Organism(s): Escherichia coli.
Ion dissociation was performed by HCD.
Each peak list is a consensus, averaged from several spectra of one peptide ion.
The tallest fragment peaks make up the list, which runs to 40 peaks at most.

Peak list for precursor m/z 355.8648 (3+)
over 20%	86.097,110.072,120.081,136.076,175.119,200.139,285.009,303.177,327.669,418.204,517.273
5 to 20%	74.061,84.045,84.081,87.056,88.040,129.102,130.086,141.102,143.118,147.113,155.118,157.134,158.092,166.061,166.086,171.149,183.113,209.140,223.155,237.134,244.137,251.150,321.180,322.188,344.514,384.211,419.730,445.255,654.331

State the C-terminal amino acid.
The residue is arginine (R).

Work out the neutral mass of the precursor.
From (m/z − 1.00728) × 3 we get 1064.573 Da.

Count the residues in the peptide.
It contains 10 residues.

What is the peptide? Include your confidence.
NLALHVDGAR
Probability: 99%

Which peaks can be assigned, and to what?
imm. L/I (86.097), a1 (87.056), imm. D (88.040), imm. H (110.072), y1-NH3 (158.092), y1 (175.119), a2 (200.139), internal HV-CO (209.140), internal LH-CO (223.155), internal HV (237.134), internal LH (251.150), y3 (303.177), internal ALH (322.188), y6++ (327.669), y7++ (384.211), y4 (418.204), y8++ (419.730), y5 (517.273), y6 (654.331)

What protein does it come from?
Low specificity L-threonine aldolase (ltaE, P75823), residues 160 to 169.

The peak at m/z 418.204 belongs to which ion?
That peak, m/z 418.204, is y4: the last 4 residues (DGAR), charge 1+.

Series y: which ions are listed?
y1, y3, y4, y5, y6, y7 and y8.